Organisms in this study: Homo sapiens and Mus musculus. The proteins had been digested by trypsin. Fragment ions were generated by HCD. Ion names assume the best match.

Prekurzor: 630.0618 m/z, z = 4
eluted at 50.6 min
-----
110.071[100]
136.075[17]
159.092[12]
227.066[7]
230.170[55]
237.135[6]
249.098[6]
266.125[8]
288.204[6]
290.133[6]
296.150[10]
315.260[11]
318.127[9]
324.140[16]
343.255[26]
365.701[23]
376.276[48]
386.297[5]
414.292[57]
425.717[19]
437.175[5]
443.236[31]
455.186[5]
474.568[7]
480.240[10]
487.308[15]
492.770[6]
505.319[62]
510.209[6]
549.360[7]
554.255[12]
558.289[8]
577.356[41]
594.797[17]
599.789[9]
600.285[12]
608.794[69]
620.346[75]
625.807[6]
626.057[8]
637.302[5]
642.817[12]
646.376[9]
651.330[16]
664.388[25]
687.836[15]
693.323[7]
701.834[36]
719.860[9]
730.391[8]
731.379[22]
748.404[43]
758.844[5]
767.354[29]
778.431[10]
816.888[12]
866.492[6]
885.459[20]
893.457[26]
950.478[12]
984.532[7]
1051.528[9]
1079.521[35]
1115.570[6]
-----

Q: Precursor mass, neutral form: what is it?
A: Multiplying (m/z − 1.00728) by 4 gives a neutral mass of 2516.218 Da.

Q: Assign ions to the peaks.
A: y1 +K(+229.16) (376.276), y2 +E (505.319), y3 +D (620.346), y4 +Q (748.404), y5 +H (885.459), y5++ (443.236), y6 +V (984.532), y6++ (492.770), y7 +M (1115.570), y7++ (558.289), y8++ +W (651.330), y9++ +H (719.860), y9+++ (480.240), b1 +(+229.16)-L (343.255), b2 +A (414.292), b3 +Y (577.356), b4 +S (664.388), b5 +N (778.431), b6 +D (893.457), b7 +G (950.478), b8 +E (1079.521), b9++ +H (608.794), b10++ +W (701.834), b11++ +M (767.354), b12++ +V (816.888), y2-H2O (487.308), y4-H2O (730.391), y4-NH3 (731.379), y4-H2O++ (365.701), y8-NH3++ (642.817), b4-H2O (646.376), b9-H2O++ (599.789), b9-NH3++ (600.285), b10-NH3++ (693.323), b11-NH3++ (758.844), a1 (315.260), a2 (386.297), a3 (549.360), a8 (1051.528), p-NH3++++ (625.807), internal VH (237.135), internal HQ (266.125), internal WM-CO (290.133), internal WM (318.127), internal HWM (455.186), internal GEHW (510.209), internal HWMV (554.255), imm(H) (110.071), imm(Y) (136.075), imm(W) (159.092), tag ion (230.170), p-NH3++++ M+1 (626.057)

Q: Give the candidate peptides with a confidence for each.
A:
  (+229.16)-LAYSNDGEHWMVHQDEK(+229.16), probability 99%

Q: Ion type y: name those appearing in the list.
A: y1, y2, y3, y4, y5, y6, y7, y8 and y9.

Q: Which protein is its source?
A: EGF-like repeat and discoidin I-like domain-containing protein 3 (Edil3, O35474, Mus musculus), residues 410 to 426.